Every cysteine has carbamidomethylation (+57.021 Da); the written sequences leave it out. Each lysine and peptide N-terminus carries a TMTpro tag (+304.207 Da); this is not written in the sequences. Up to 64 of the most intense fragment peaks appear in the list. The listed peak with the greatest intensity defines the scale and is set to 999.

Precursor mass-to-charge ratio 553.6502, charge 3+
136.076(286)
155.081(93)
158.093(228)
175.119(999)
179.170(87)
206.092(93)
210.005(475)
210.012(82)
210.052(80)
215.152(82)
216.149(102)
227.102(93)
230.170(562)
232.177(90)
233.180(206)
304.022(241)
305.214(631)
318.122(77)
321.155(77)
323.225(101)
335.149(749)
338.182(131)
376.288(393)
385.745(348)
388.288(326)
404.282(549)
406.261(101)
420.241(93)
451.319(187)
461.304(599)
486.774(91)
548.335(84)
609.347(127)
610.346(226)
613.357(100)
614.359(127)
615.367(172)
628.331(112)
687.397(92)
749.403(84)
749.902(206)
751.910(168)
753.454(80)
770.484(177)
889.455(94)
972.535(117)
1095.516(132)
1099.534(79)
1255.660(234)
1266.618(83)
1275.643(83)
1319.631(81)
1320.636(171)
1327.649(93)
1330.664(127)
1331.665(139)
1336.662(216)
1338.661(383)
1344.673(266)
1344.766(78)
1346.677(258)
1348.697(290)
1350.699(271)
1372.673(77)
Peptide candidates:
* VGPESDKYR (prob. 0.99)
Elemental formula: C61[13C]14H121N15[15N]4O22
Precursor mass error: +0.2 ppm
Intensity explained: 39%
Taxon: Rattus norvegicus
Fragment annotation: 136.08: Y immonium, 158.09: y1-NH3, 175.12: y1, 305.21: cleaved tag, 321.16: y2-NH3, 338.18: y2, 376.29: a1, 385.75: y3 2+, 404.28: b1, 461.30: b2, 486.77: y5 2+, 628.33: y8 2+, 687.40: b4, 753.45: y3-NH3, 770.48: y3, 889.46: b6, 972.54: y5, 1255.66: y8

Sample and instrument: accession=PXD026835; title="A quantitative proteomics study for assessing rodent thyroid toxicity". The biological material was derived from Rattus norvegicus. Sample conditions: strain: Wistar (RjHan:WI), male; material: liver; fraction: 2. The enzyme used for digestion was trypsin. The fragmentation method was HCD, and the measurements were made on Q Exactive HF.